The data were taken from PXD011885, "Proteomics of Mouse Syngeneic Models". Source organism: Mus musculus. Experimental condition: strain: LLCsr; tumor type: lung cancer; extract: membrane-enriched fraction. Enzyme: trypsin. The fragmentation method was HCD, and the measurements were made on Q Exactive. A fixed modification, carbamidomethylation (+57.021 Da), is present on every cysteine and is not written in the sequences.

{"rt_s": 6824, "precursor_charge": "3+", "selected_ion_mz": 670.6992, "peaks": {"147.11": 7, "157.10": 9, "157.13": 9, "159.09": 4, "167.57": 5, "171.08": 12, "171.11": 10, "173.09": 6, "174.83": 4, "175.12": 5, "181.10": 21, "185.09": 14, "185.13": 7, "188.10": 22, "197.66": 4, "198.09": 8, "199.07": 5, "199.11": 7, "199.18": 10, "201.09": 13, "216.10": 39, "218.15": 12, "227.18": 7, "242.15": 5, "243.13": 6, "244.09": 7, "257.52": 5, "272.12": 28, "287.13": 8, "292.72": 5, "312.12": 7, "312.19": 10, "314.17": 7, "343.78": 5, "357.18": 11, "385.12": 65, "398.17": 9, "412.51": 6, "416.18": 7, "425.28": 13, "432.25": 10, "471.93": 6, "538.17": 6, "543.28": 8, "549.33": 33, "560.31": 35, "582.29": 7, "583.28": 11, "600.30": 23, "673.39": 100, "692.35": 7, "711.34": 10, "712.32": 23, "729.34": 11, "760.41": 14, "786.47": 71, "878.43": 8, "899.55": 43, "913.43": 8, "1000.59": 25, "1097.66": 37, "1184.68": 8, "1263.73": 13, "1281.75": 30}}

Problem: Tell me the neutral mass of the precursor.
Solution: Result 2009.076 Da; calc: (m/z − 1.00728) × 3.

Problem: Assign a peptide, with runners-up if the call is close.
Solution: {"NTAEALEPSPTLILQDVAK": 0.99}

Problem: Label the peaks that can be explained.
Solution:
  147.11 y1
  157.10 internal PS-CO
  157.13 internal AL-CO
  171.11 internal VA
  173.09 internal TA
  181.10 internal PT-H2O
  185.09 internal PS
  185.13 internal AL
  188.10 a2
  198.09 b2-H2O
  199.07 b2-NH3
  199.11 internal PT
  199.18 internal LI-CO
  201.09 internal AE
  216.10 b2
  218.15 y2
  227.18 internal LI
  242.15 internal LQ
  243.13 internal LE
  244.09 internal QD
  272.12 internal AEA
  287.13 b3
  312.19 internal PTL
  314.17 internal EAL
  357.18 internal LQD
  398.17 b4-H2O
  416.18 b4
  425.28 internal PTLI
  432.25 y4
  543.28 y5-NH3
  549.33 y10++
  560.31 y5
  582.29 b6-H2O
  583.28 b6-NH3
  600.30 b6
  673.39 y6
  711.34 b7-H2O
  712.32 b7-NH3
  729.34 b7
  786.47 y7
  899.55 y8
  913.43 b9
  1000.59 y9
  1097.66 y10
  1184.68 y11
  1263.73 y12-H2O
  1281.75 y12

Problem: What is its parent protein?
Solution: Tumor-associated glycoprotein E4 (Pvr, Q60977), residues 154 to 172.

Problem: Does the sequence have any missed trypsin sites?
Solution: No, none.